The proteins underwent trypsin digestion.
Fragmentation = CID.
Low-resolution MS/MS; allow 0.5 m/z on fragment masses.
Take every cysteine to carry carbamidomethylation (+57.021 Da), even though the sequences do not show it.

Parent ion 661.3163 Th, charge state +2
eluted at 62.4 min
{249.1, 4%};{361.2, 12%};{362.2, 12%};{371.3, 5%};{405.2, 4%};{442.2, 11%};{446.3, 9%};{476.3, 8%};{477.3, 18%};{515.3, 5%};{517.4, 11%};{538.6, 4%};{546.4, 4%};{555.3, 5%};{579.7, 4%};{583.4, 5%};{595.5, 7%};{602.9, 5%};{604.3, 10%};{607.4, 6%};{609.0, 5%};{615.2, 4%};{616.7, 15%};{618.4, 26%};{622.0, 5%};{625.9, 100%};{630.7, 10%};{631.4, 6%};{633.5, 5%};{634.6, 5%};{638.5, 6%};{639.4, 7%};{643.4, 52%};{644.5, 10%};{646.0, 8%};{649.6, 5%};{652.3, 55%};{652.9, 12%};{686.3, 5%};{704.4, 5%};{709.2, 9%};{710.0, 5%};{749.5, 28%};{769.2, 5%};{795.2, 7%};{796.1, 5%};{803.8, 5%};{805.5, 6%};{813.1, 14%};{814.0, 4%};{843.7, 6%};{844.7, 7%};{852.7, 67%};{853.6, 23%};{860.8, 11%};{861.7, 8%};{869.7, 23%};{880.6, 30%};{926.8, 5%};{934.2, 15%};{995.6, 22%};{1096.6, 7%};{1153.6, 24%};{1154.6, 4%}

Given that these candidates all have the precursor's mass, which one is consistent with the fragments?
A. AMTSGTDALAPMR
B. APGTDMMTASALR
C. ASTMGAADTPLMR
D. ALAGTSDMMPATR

B, which is APGTDMMTASALR.

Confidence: almost certain, 99%
Explained peaks: y12++ at 625.9, prec-H2O++ at 652.3, y8 at 880.6, y7 at 749.5, y6 at 618.4, y11 at 1153.6, y9 at 995.6, y5 at 517.4, b5 at 442.2, y4 at 446.3, y10 at 1096.6, b8 at 805.5, b6-H2O at 555.3, b7-H2O at 686.3, b7 at 704.4, y11 iso1 at 1154.6